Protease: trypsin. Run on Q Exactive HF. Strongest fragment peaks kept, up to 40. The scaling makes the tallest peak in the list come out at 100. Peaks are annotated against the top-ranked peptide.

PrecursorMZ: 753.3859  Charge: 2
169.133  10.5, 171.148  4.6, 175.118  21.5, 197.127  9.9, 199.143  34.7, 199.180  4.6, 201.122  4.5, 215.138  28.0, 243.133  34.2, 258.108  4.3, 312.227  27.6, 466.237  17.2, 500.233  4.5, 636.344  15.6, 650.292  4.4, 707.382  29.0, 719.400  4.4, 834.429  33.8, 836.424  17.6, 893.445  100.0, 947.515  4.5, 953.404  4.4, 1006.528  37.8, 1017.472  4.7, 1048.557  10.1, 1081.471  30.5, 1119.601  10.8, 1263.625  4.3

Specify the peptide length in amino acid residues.
14 residues.

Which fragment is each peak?
893.445 → y9
1006.528 → y10
243.133 → b2
707.382 → y7
215.138 → a2
175.118 → y1
836.424 → y8
466.237 → y4
636.344 → y6
500.233 → b4
1263.625 → y12
258.108 → internal EQ

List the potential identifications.
IEEQLGEAAVYAGR 99%

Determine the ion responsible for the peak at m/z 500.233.
The signal at m/z 500.233 corresponds to b4, namely the first 4 residues (IEEQ), charge 1+.